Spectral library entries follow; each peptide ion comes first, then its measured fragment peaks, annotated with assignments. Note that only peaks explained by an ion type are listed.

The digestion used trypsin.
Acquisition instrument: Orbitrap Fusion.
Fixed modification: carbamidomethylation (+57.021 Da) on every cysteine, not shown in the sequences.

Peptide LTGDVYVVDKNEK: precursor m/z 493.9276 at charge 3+
(129.102,1000) (y1-H2O+)|(130.086,363) (y1-NH3+)|(136.076,631) (imm(Y))|(147.113,526) (y1+)|(187.144,554) (a2+)|(197.128,193) (b2-H2O+)|(215.138,295) (b2+)|(258.144,273) (y2-H2O+)|(272.124,288) (int(GDV))|(274.103,677) (int(TGD))
(373.171,237) (y3-NH3+)|(390.199,248) (y3+)|(497.762,152) (y8++)|(518.294,387) (y4+)|(633.322,615) (y5+)|(732.388,847) (y6+)|(831.458,750) (y7+)|(994.522,661) (y8+)
Probability correct: 99%

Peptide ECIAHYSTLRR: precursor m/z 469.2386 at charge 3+
(133.043,52) (imm(C(cam)))|(136.075,157) (imm(Y))|(175.119,413) (y1+)|(181.108,76) (int(AH-CO))|(209.103,239) (int(AH))|(272.070,318) (b2-H2O+)|(290.080,113) (b2+)|(301.129,80) (int(HY))|(316.694,97) (y5++)|(322.187,61) (int(IAH))
(385.152,56) (b3-H2O+)|(398.227,287) (y6++)|(457.750,49) (y7-H2O++)|(458.243,168) (y7-NH3++)|(463.235,149) (prec-H2O+++)|(466.756,455) (y7++)|(493.274,62) (y8-H2O++)|(493.761,90) (y8-NH3++)|(502.275,1000) (y8++)|(558.818,507) (y9++)
(615.358,74) (y5-NH3+)|(632.381,65) (y5+)|(638.834,117) (y10++)|(639.336,152) (y10++ 13C)|(778.421,184) (y6-NH3+)|(795.446,139) (y6+)
Probability correct: 99%

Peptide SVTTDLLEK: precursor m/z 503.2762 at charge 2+
(129.102,46) (y1-H2O+)|(130.086,66) (y1-NH3+)|(147.113,69) (y1+)|(159.113,1000) (a2+)|(175.107,21) (int(TT-CO))|(185.092,43) (int(TT-H2O))|(187.107,132) (b2+)|(199.180,21) (int(LL-CO))|(201.123,28) (int(VT))|(203.103,27) (int(TT))
(215.139,18) (int(LE-CO))|(217.081,22) (int(TD))|(227.175,21) (int(LL))|(229.118,38) (int(DL))|(243.133,25) (int(LE))|(258.144,93) (y2-H2O+)|(276.155,83) (y2+)|(300.118,74) (int(TTD-H2O))|(318.129,193) (int(TTD))|(330.165,68) (int(TDL))
(342.202,24) (int(DLL))|(389.239,108) (y3+)|(431.213,120) (int(TTDL))|(443.249,21) (int(TDLL))|(617.349,79) (y5+)|(700.385,14) (y6-H2O+)|(718.397,71) (y6+)|(801.436,13) (y7-H2O+)|(819.444,224) (y7+)
Probability correct: 99%